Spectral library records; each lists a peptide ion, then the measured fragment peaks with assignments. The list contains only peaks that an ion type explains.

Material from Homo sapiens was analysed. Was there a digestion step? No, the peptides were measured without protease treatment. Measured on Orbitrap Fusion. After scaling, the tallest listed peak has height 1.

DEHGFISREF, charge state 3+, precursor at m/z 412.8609
110.0712=0.30 H immonium
120.0811=0.39 F immonium
166.0864=0.05 y1
195.0882=0.10 int. HG
244.1408=0.07 int. SR
249.0983=0.06 int. EH-H2O
267.1085=0.06 int. EH
277.1188=0.12 y2-H2O
364.1261=0.10 b3-H2O
382.1368=0.19 b3
391.1943=0.22 y6-NH3 2+
421.1478=0.04 b4-H2O
434.2049=0.05 y3-NH3
439.1575=0.27 b4
451.2311=0.10 y3
538.2631=1.00 y4
558.2313=0.10 a5
586.2283=0.09 b5
651.3472=0.11 y5
Posterior probability: 99%

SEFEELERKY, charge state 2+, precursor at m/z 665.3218
102.0548=0.06 E immonium
120.0809=0.50 F immonium
136.0757=0.10 Y immonium
189.0874=0.34 a2
217.0822=0.58 b2
249.1237=0.21 int. EF-CO
277.1181=0.21 int. EF
364.1518=0.08 b3
406.1613=0.09 int. EFE
414.2477=0.04 int. ERK
466.2776=0.18 y3
474.7424=0.04 y7-H2O 2+
475.1855=0.04 b4-H2O
527.3312=0.10 int. LERK
557.2819=0.32 y8 2+
595.3220=0.28 y4
708.4058=0.49 y5
819.4391=0.13 y6-H2O
837.4474=0.93 y6
948.4850=0.17 y7-H2O
966.4907=1.00 y7
1113.5603=0.94 y8
1148.5654=0.04 b9
Posterior probability: 99%

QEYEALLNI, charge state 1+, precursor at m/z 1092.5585
185.1284=0.10 int. AL
201.0871=0.17 int. EA
230.1140=0.16 a2
246.1447=0.10 y2
258.1085=0.46 b2
265.1186=0.14 int. EY-CO
275.1022=0.18 int. EY-H2O
293.1137=0.94 int. EY
314.1721=0.16 int. EAL
364.1506=1.00 int. YEA
404.1459=0.82 int. EYE-H2O
421.1724=0.40 b3
422.1569=0.15 int. EYE
477.2339=0.17 int. YEAL
493.1946=0.16 int. EYEA
532.2058=0.59 b4-H2O
533.1886=0.82 b4-NH3
550.2154=0.25 b4
593.2579=0.12 a5
603.2417=0.73 b5-H2O
604.2253=0.63 b5-NH3
621.2529=0.42 b5
716.3262=0.31 b6-H2O
734.3370=0.26 b6
Posterior probability: 99%